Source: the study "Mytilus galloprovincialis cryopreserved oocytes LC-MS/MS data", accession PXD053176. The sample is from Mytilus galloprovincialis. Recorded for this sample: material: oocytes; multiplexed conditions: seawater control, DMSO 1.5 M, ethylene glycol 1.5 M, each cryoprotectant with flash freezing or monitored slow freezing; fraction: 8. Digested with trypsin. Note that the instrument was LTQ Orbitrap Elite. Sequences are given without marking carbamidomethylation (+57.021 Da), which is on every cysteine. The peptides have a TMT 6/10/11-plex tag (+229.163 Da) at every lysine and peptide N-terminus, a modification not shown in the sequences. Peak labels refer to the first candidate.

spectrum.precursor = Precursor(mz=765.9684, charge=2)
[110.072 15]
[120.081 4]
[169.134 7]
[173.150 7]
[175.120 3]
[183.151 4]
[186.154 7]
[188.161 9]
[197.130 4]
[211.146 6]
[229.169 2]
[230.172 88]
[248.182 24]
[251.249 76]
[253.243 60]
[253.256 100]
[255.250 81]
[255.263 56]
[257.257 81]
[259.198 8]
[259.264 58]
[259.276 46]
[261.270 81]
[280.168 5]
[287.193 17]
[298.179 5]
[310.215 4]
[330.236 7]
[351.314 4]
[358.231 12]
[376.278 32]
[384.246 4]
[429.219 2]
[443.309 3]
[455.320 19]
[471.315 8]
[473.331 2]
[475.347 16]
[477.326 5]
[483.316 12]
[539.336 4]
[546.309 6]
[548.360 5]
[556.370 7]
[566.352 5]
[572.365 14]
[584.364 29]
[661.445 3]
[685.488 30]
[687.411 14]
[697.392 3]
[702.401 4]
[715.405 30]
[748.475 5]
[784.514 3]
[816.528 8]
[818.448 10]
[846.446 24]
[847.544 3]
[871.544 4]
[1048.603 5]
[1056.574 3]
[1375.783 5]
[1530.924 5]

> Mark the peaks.
376.278 y(1)
475.347 y(2)
685.488 y(4)
816.528 y(5)
287.193 b(1)
384.246 b(2)
483.316 b(3)
584.364 b(4)
715.405 b(5)
846.446 b(6)
566.352 b(4)-H2O
697.392 b(5)-H2O
259.198 a(1)
455.320 a(3)
556.370 a(4)
687.411 a(5)
818.448 a(6)
1530.924 precursor
280.168 PVT-H2O internal
298.179 PVT internal
310.215 PLV internal
429.219 PVTM internal
230.172 whole tag

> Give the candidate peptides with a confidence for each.
GPVTMMPLVK - confident
Probably mixed in: QLTIVSLATK (2+, m/z 766.50): b(2) 471.315, y(2) 477.326, y(3) 548.360, b(3) 572.365, y(4) 661.445, b(5) 784.514, y(6) 847.544, b(6) 871.544